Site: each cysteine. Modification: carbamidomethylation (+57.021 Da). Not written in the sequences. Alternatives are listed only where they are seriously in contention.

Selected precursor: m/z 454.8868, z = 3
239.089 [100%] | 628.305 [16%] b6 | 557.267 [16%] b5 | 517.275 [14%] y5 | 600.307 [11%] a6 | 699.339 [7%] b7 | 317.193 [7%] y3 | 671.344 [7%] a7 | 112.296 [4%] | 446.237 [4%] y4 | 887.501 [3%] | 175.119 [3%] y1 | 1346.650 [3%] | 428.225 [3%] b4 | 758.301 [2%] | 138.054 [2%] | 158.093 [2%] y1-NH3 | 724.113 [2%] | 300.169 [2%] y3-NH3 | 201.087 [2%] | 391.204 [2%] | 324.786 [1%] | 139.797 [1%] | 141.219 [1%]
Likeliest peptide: RAEAEAAM(+15.99)AEAAR (very high, 99%)
Elemental formula: C53H91N19O21S; Theoretical neutral mass: 1361.6358 Da; Precursor mass error: +2.1 ppm; Cleavages seen: 8 of 12; Source protein: Treponemal membrane protein (TPE_0311, S5ZJS7); Protein positions: 274-286; Neutral mass: 1361.639 Da

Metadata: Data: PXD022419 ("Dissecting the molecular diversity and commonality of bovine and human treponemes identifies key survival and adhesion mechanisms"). Digested with trypsin. Data were collected on Q Exactive.